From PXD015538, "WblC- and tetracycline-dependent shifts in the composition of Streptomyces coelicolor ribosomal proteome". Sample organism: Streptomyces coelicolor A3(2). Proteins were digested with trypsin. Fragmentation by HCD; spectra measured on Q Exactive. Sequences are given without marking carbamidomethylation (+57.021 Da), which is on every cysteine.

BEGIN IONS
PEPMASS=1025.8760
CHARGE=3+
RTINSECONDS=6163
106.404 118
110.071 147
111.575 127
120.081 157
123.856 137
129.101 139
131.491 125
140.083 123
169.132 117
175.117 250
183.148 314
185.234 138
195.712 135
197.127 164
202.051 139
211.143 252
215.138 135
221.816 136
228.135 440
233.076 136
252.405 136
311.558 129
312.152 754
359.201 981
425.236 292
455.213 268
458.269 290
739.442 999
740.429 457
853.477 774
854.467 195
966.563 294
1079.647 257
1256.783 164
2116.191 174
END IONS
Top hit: INPIEDMPFLEDGTPVDIILNPLAVPSR
Conf.: good
Other possibilities: none close
Mods: none
Bond coverage: 8 of 27
From protein: DNA-directed RNA polymerase subunit beta (rpoB, Q9L0L0)
Residues the ladder does not order: I1-N2, P3-I18, P22-A24, P26-S27
Peak labels: 175.12: y1+, 359.20: y3+, 458.27: y4+, 739.44: y7+, 853.48: y8+, 966.56: y9+, 1079.65: y10+, 228.14: b2+, 169.13: int. PV-CO, 183.15: int. PI-CO, 197.13: int. PV, 211.14: int. PI, 312.15: int. PVD, 425.24: int. PVDI, 455.21: int. PIED, 120.08: imm(F)